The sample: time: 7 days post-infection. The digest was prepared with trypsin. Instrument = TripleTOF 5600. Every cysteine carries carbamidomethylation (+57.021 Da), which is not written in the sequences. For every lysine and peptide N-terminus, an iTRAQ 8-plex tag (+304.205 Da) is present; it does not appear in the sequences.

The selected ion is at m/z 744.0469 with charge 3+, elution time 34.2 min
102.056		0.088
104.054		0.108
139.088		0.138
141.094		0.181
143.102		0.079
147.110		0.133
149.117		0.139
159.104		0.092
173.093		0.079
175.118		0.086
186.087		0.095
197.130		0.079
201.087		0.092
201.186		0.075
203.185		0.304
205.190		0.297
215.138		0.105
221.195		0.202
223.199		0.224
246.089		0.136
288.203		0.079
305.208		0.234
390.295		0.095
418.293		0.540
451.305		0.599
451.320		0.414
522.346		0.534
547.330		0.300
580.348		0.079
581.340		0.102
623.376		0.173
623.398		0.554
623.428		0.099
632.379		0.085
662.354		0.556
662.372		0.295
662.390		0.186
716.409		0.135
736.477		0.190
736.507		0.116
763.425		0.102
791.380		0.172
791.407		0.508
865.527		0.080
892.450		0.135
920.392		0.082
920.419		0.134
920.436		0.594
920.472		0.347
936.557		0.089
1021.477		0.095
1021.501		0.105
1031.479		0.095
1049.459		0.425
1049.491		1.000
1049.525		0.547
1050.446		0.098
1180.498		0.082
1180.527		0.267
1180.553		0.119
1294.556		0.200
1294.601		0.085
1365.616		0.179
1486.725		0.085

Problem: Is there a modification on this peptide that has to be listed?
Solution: No, nothing to report.

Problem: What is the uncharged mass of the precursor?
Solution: First m/z − 1.00728, then × 3: 2229.119 Da.

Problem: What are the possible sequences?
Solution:
1. LEDEEEMNAELTAK: 99%

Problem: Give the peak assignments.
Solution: [(451.320, "y1"), (522.346, "y2"), (623.398, "y3"), (736.477, "y4"), (865.527, "y5"), (936.557, "y6"), (418.293, "b1"), (547.330, "b2"), (662.372, "b3"), (791.407, "b4"), (920.436, "b5"), (1049.491, "b6"), (1180.527, "b7"), (1294.556, "b8"), (1365.616, "b9"), (1031.479, "b6-H2O"), (390.295, "a1"), (892.450, "a5"), (186.087, "internal NA"), (201.087, "internal AE"), (215.138, "internal LT"), (246.089, "internal MN"), (102.056, "imm E"), (104.054, "imm M"), (305.208, "intact tag")]

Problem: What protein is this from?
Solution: Myosin-7 (MYH7, A0ABI7YM36), residues 926 to 939 (shared; other genes: 1).